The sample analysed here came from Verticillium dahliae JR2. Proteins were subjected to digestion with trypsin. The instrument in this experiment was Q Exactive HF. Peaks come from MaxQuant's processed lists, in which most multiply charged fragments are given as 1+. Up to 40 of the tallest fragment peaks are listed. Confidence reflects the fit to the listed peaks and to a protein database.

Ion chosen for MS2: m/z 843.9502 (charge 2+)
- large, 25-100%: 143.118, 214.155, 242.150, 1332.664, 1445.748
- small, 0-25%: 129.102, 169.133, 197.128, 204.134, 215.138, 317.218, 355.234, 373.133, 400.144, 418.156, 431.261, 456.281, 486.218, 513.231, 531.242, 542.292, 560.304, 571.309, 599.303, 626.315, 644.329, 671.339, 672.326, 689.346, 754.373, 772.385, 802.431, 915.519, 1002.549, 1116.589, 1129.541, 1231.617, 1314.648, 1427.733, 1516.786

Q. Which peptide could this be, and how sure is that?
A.
* [Carbamidomethyl]-IALTDNSIIEENLGK	high

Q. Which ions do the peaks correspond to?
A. 204.134 y2+ | 317.218 y3+ | 431.261 y4+ | 560.304 y5+ | 689.346 y6+ | 802.431 y7+ | 915.519 y8+ | 1002.549 y9+ | 1116.589 y10+ | 1231.617 y11+ | 1332.664 y12+ | 1445.748 y13+ | 1516.786 y14+ | 242.150 b2+ | 355.234 b3+ | 456.281 b4+ | 571.309 b5+ | 772.385 b7+ | 129.102 y1-H2O+ | 542.292 y5-H2O+ | 671.339 y6-H2O+ | 672.326 y6-NH3+ | 1314.648 y12-H2O+ | 1427.733 y13-H2O+ | 754.373 b7-H2O+ | 143.118 a1+ | 214.155 a2+ | 197.128 int(LT-H2O) | 215.138 int(LT) | 373.133 int(EEN) | 418.156 int(TDNS) | 486.218 int(IEEN)

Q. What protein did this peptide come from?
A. 60S ribosomal protein L7 (VDGE_10311, A0A444RPT3), residues 181 to 195; it is shared, with other genes numbering 1.